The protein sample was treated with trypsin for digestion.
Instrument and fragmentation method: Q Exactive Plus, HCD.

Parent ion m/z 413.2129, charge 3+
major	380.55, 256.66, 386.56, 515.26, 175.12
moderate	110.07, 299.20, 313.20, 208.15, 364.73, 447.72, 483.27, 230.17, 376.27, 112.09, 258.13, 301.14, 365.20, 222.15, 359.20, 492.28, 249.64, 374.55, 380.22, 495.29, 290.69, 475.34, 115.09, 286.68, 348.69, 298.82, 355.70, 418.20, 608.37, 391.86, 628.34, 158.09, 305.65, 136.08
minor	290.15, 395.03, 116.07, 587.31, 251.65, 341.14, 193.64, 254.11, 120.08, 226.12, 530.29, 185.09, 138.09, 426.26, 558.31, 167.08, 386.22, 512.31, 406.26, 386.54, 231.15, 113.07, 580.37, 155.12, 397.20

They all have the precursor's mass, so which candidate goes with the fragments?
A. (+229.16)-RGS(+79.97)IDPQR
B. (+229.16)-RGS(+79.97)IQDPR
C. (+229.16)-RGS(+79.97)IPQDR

It's C: (+229.16)-RGS(+79.97)IPQDR. Matched b and y ion counts: 7 for A, 7 for B and 9 for C.

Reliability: 99%
Ions assigned: 175.12: y1, 290.15: y2, 418.20: y3, 515.26: y4, 258.13: y4^2, 628.34: y5, 193.64: b1^2, 222.15: b2^2, 305.65: b3^2, 158.09: y1-NH3, 426.26: b2-NH3, 512.31: b3-H3PO4, 256.66: b3-H3PO4^2, 313.20: b4-H3PO4^2, 483.27: b7-H3PO4^2, 380.55: precursor-H3PO4^3, 226.12: internal-PQ, 341.14: internal-PQD, 112.09: imm. R-NH3, 230.17: intact tag